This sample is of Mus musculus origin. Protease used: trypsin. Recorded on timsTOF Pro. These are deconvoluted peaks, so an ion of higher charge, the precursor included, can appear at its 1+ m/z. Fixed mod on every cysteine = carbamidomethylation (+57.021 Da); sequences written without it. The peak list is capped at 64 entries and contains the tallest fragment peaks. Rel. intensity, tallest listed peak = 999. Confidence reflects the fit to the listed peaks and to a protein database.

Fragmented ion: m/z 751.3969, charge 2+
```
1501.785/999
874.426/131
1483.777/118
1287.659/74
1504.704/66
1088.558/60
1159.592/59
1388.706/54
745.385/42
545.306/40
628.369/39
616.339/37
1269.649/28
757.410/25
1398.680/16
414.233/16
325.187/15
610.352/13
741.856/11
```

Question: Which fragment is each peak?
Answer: 325.187: b3-H2O, 414.233: b4, 545.306: y4, 610.352: b5-H2O, 616.339: y5, 628.369: b5, 745.385: y6, 757.410: b6, 874.426: y7, 1088.558: y8, 1159.592: y9, 1269.649: y10-H2O, 1287.659: y10, 1388.706: y11, 1501.785: precursor

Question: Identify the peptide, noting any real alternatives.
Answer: {"LTQAK[+86.0368]EEAEQIR": 0.90}

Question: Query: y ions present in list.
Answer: y4, y5, y6, y7, y8, y9, y10 and y11.

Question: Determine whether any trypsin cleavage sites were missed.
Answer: Missed cleavages: none.

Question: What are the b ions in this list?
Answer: b4, b5 and b6.

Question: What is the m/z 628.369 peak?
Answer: m/z 628.369 is identified as b5, representing the first 5 residues (LTQAK), charge 1+.